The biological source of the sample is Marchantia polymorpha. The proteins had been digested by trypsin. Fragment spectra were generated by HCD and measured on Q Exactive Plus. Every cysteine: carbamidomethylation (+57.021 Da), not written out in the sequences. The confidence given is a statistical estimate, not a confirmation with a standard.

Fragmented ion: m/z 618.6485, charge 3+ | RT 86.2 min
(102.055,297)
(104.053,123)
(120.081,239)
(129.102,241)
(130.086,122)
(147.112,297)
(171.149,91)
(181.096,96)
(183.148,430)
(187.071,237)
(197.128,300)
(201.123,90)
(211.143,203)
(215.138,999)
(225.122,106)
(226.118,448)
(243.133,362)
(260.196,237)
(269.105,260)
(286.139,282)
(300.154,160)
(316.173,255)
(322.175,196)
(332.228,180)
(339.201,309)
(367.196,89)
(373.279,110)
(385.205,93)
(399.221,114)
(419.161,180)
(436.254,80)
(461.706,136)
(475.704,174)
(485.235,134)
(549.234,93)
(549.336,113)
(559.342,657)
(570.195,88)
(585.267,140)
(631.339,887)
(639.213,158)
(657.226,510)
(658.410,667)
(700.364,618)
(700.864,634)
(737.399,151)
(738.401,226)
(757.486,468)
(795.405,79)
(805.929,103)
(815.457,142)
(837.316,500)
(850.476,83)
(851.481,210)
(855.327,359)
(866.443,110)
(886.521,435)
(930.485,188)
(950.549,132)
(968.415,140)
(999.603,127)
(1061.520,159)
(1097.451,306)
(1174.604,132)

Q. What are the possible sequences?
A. MHADDSPTLEVVGEILK
Probability correct: 0.99
Competing matches: none in contention

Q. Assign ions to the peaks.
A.
ion	m/z
y6	658.410
y5	559.342
b6	657.226
b8-H2O	837.316
y7	757.486
y8	886.521
b8	855.327
b10	1097.451
imm(E)	102.055
y1	147.112
SPT internal	286.139
b2	269.105
y1-H2O	129.102
y2	260.196
b8-H2O++	419.161
b9-H2O++	475.704
GEI internal	300.154
b6-H2O	639.213
b9	968.415
y9	999.603
imm(M)	104.053
y1-NH3	130.086
SPTL internal	399.221
y3	373.279
EVVG internal	385.205
b10++	549.234
b5	570.195

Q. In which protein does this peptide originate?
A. hexokinase (AXG93_4134s1080, A0A176VHS6), residues 410 to 426 (shared; other genes: 1).

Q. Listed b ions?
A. b2, b5, b6, b8, b9 and b10.

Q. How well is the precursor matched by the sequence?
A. Compared with the calculated m/z (618.6486), the error amounts to -0.2 ppm.

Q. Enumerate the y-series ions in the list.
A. y1, y2, y3, y5, y6, y7, y8 and y9.